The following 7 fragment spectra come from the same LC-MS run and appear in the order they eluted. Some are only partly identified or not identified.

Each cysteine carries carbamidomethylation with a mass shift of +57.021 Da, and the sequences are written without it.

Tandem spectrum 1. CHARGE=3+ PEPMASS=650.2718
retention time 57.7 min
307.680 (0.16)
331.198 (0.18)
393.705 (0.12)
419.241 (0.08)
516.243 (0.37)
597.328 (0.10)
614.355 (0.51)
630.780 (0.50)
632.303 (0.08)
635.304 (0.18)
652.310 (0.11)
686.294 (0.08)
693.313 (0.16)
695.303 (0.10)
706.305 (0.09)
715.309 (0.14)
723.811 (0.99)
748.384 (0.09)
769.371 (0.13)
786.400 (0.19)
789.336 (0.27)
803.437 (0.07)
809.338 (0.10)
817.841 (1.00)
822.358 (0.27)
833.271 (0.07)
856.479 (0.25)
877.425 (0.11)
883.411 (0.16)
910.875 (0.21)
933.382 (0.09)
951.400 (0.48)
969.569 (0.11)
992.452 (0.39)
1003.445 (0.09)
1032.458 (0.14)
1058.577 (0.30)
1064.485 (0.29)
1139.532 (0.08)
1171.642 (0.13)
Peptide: GAGEGMGEGGDMNGDWRPR
Est. probability: 99%
Chemical formula: C77H117N27O29S2; Monoisotopic mass: 1947.7952 Da; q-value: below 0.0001; Protein: Ribosomal protein RPS10 (BN1205_055450, B9PX63); Location: 110-128; Organism: Toxoplasma gondii
Fragment matches: y4 614.355, y4++ 307.680, y6 786.400, y6++ 393.705, y8++ 516.243, y11++ 630.780, y12++ 695.303, y13++ 723.811, y14++ 789.336, y15++ 817.841, y17++ 910.875, y4-NH3 597.328, y6-NH3 769.371, y7-NH3 883.411, y12-H2O++ 686.294, y13-NH3++ 715.309, y15-NH3++ 809.338

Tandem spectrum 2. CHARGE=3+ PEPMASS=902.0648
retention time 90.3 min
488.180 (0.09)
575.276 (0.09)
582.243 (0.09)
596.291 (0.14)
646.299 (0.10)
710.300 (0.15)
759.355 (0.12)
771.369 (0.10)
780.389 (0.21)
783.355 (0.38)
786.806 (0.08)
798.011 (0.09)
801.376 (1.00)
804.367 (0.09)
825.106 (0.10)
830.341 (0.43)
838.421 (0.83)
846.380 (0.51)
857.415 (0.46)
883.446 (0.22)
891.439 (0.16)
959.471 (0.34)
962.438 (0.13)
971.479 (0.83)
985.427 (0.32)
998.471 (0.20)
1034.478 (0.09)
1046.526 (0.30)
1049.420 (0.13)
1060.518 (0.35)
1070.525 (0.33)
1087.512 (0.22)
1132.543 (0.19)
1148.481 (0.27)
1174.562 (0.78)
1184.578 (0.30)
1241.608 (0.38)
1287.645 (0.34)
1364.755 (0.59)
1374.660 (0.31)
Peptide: FFTLGSHTAVASTGDYSDHQMM[Oxidation]ER
Est. probability: 30%
Other candidates: FFTLGSHTAVASTGDYSDHQM[Oxidation]MER, 25%
Fragment matches (first sequence): y4 582.243, y5 710.300, y8 1049.420, y13++ 786.806, b8 891.439, y5-CH4SO 646.299, y6-NH3 830.341, y8-CH4SO 985.427, y9-CH4SO 1148.481

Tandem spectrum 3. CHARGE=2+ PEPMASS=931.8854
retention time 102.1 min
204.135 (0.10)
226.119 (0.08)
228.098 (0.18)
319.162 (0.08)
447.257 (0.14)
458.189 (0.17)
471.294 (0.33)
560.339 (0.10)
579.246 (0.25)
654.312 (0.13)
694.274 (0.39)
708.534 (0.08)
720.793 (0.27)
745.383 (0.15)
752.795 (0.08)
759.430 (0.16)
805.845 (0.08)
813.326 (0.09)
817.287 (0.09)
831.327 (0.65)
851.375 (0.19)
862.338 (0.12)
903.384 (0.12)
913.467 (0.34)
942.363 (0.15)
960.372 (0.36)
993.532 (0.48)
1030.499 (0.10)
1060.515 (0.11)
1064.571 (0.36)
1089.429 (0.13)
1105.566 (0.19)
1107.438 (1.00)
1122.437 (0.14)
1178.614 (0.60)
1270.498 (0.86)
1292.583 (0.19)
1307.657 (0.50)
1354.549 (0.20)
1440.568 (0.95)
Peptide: STGISM[Oxidation]YFEHDMEDGK
Est. probability: 99%
Chemical formula: C78H115N19O30S2; Monoisotopic mass: 1861.7499 Da; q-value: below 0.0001; Protein: Elongation factor 2, putative (BN1205_043820, B6KID3); Location: 72-87; Organism: Toxoplasma gondii
Fragment matches: y2 204.135, y3 319.162, y5 579.246, y6 694.274, y7 831.327, y8 960.372, y9 1107.438, y10 1270.498, y12++ 752.795, b8 903.384, y7-H2O 813.326, y8-H2O 942.363, y9-H2O 1089.429, y12-CH4SO 1440.568, y12-CH4SO++ 720.793, b3-H2O 228.098

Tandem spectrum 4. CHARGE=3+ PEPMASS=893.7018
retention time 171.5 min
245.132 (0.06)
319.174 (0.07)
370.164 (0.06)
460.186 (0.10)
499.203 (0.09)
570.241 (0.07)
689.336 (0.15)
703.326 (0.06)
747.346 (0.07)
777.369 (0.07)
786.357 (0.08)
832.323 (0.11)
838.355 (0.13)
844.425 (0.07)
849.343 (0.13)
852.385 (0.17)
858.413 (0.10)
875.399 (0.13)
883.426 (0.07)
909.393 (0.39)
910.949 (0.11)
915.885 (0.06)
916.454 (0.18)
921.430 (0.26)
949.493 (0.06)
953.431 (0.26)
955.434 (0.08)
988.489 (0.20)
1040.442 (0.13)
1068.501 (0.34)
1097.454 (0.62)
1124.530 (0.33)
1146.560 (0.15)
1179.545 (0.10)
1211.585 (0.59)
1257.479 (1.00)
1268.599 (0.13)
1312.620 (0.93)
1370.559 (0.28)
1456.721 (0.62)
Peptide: VM[Oxidation]CEASGVPTNM[Oxidation]ICGMACMLDSGR
Est. probability: 90%
Chemical formula: C103H175N31O38S7; Monoisotopic mass: 2678.0759 Da; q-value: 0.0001; Protein: L-lactate dehydrogenase (BN1205_023290, A0A0F7UY31); Location: 141-164; Organism: Toxoplasma gondii
Fragment matches: y3 319.174, y7 838.355, y8 909.393, y9 1040.442, y10 1097.454, y11 1257.479, y12 1370.559, b8-H2O 832.323, internal PTNM[Oxidation] 460.186

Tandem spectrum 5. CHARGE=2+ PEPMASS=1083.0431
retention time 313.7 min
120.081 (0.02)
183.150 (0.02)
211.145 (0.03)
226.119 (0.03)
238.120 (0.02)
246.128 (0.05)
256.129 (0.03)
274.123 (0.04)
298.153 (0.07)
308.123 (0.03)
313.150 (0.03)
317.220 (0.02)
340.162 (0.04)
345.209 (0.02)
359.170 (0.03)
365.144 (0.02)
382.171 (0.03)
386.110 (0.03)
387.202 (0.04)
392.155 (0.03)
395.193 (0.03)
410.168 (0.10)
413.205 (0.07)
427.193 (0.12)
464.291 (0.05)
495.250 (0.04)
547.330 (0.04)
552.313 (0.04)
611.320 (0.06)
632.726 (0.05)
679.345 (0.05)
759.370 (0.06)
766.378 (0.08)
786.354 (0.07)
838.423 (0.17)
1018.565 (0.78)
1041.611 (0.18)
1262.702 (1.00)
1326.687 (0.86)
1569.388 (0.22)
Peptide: SPAGNPLSDPFPFNLM[Oxidation]FGLK
Est. probability: 90%
Chemical formula: C101H149N23O28S; Monoisotopic mass: 2164.0663 Da; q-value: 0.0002; Protein: glycine--tRNA ligase (BN1205_077460, B9QBW5); Location: 281-300; Organism: Toxoplasma gondii
Fragment matches: y3 317.220, y4 464.291, y5 611.320, y11 1326.687, b3 256.129, b4 313.150, b5 427.193, y9-CH4SO 1018.565, b3-H2O 238.120, b5-NH3 410.168, internal PAG 226.119, internal PAGN 340.162, internal PFN 359.170, internal PLSD 413.205, imm(F) 120.081

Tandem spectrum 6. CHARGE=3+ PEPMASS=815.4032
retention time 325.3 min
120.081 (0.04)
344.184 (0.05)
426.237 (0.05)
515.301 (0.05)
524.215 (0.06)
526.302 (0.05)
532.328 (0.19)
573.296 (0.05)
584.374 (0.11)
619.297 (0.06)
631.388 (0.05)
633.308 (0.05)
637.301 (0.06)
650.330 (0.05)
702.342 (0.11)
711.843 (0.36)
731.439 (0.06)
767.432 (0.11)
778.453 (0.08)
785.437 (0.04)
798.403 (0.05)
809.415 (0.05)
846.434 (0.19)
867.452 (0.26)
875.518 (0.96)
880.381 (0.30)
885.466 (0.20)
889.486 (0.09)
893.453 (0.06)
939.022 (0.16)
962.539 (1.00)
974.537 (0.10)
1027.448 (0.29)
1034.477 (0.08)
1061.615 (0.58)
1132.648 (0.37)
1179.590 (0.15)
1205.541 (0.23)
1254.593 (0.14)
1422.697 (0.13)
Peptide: LETLQTVFSGVGNAFNELM[Oxidation]SDR
Est. probability: 90%
Chemical formula: C105H166N28O37S; Monoisotopic mass: 2443.1689 Da; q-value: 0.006; Protein: ATPase, AAA family domain-containing protein (BN1205_062690, B6KM09); Location: 220-241; Organism: Toxoplasma gondii
Fragment matches: y4 524.215, y5 637.301, y7 880.381, y8 1027.448, b3 344.184, b7 785.437, y5-CH4SO 573.296, y5-H2O 619.297, y6-CH4SO 702.342, b7-H2O 767.432, imm(F) 120.081
Another precursor seems to contribute: VSGASPVSSLPGASLAVSPFVPLFR, 3+, precursor 814.79. Ions: y4 532.328, y5 631.388, y7 875.518, b10 885.466, y9 1061.615, y10 1132.648

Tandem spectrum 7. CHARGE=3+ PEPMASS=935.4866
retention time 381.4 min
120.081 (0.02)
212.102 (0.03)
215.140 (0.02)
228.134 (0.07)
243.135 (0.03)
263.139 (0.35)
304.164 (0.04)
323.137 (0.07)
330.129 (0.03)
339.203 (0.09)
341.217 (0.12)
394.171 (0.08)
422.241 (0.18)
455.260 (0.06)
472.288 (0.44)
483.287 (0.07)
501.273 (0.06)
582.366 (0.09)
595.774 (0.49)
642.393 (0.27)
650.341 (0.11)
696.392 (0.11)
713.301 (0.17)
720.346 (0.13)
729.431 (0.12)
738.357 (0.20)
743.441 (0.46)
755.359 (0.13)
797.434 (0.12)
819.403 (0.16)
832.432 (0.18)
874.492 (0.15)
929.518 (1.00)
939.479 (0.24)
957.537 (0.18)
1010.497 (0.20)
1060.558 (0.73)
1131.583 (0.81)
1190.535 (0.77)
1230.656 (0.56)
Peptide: M[Oxidation]LRDEVTVDDIATVVAMWTGIPVTR
Est. probability: 90%
Chemical formula: C122H202N32O39S2; Monoisotopic mass: 2803.4248 Da; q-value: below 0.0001
Fragment matches: y4 472.288, y6 642.393, y7 743.441, y8 929.518, y9 1060.558, y11 1230.656, b10 1190.535, b10++ 595.774, b13++ 738.357, y4-NH3 455.260, y4-NH3++ 228.134, internal VDD 330.129

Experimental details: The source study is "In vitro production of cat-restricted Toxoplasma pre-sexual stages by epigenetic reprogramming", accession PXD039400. Organisms in this study: Homo sapiens and Toxoplasma gondii RH. Conditions of this sample: strain: RH AP2XII-1 mAID / AP2XI-2 mAID; material: infected human foreskin fibroblast cells; genotype: AP2XII-1 and AP2XI-2 conditional double knockdown (auxin-inducible degron); treatment: indole-3-acetic acid (AP2 depletion); time: 48 h; medium: DMEM with 10% fetal bovine serum. Digestion was done with trypsin. The mass spectrometer used for acquisition was Q Exactive HF.